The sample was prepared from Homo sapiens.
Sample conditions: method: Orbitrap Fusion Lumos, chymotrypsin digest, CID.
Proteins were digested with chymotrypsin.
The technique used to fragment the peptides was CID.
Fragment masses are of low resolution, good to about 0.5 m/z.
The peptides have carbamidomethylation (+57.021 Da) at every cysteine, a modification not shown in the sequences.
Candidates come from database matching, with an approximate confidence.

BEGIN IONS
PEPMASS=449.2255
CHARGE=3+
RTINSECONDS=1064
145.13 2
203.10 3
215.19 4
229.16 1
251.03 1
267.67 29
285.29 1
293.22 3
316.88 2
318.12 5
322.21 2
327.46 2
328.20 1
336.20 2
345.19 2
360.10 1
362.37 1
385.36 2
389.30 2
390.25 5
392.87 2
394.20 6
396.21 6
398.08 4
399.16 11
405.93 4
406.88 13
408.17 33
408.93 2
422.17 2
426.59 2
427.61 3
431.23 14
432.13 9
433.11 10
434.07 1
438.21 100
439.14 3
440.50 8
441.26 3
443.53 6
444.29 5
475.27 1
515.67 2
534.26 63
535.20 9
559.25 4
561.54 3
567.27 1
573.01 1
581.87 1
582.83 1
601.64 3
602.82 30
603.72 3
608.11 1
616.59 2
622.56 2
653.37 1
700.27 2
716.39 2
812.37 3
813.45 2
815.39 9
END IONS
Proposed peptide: NSNRPSGVPDRF, probability 99%
Backbone bonds with an ion: 3 of 11
Protein match: Immunoglobulin lambda variable 1-40 (IGLV1-40, P01703)
Protein positions: 72-83
Neutral mass: 1344.655 Da
Stretches of unproven order: S2-R4, P5-V8, P9-F12
Peak labels: {"534.26": "y4+", "267.67": "y4++", "438.21": "y8++", "616.59": "y11++", "812.37": "b8+", "406.88": "b8++", "535.20": "y4+ iso1", "813.45": "b8+ iso1"}